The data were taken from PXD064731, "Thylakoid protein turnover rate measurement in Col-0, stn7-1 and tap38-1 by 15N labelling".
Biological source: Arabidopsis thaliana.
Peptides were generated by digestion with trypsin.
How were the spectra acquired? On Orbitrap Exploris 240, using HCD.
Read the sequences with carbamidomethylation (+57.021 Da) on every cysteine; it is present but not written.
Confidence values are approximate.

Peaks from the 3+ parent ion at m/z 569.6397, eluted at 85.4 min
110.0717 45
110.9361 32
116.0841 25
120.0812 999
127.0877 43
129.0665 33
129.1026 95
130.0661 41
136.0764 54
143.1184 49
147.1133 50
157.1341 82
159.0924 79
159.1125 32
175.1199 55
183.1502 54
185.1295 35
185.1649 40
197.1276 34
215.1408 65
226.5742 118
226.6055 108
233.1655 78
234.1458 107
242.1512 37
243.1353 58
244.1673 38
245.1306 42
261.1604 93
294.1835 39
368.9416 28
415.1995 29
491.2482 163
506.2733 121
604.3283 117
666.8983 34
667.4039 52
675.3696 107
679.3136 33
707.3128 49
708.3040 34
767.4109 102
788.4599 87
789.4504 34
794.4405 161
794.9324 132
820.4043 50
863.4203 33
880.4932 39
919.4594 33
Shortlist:
#1 IEYDWLVLALGAESK - 99%
Theoretical neutral mass: 1705.8927 Da | Measured neutral mass: 1705.897 Da | Residues the ladder does not order: I1-E2, Y3-W5, L6-V7, G11-E13
Annotation:
ion	m/z
y1	147.1133
y2	234.1458
y5	491.2482
y6	604.3283
y7	675.3696
y8	788.4599
b2	243.1353
b5	707.3128
b7	919.4594
y1-H2O	129.1026
a2	215.1408
a5	679.3136
int(ALG)	242.1512
int(DWL)	415.1995
imm. Y	136.0764
imm. W	159.0924